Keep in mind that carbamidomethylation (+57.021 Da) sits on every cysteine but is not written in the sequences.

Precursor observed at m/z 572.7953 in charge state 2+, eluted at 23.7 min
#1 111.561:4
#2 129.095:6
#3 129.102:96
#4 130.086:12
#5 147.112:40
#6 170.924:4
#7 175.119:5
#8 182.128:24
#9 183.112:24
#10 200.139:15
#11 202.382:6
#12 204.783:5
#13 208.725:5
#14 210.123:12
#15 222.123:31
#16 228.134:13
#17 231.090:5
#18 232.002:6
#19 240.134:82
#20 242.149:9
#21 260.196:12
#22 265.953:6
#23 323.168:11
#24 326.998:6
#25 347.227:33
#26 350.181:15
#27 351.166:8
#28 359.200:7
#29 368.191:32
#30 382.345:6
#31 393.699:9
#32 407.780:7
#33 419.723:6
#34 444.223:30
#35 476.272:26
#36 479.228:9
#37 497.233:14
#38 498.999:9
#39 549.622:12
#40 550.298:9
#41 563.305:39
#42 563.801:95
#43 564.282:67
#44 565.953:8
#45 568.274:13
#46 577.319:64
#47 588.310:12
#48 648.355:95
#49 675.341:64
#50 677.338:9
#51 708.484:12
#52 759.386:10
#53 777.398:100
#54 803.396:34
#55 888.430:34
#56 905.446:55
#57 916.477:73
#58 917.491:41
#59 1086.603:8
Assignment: [Gln->pyro-Glu]-QKQEATESLK
Probability correct: 99%
PTMs: cyclisation to pyroglutamate on the N-terminus
Molecular formula: C48H81N13O19
Calculated monoisotopic mass: 1143.5772 Da
Error: -1.0 ppm
Species: Homo sapiens
Order not fixed by the main ion series: Q1-K2
Peak labels: 147.112: y1, 260.196: y2, 347.227: y3, 476.272: y4, 577.319: y5, 648.355: y6, 777.398: y7, 905.446: y8, 240.134: b2, 368.191: b3, 497.233: b4, 568.274: b5, 129.102: y1-H2O, 130.086: y1-NH3, 759.386: y7-H2O, 888.430: y8-NH3, 444.223: y8-H2O 2+, 222.123: b2-H2O, 350.181: b3-H2O, 351.166: b3-NH3, 479.228: b4-H2O, 564.282: p-NH3 2+
Likely interfering peptide: QVLQSTQSPR, charge 2, m/z 572.31; its peaks: 175.119: y1, 228.134: b2, 359.200: y3, 588.310: y5, 675.341: y6, 803.396: y7, 916.477: y8

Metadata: The sample originates from Homo sapiens. Protease for the digest: trypsin. Fragmentation by HCD.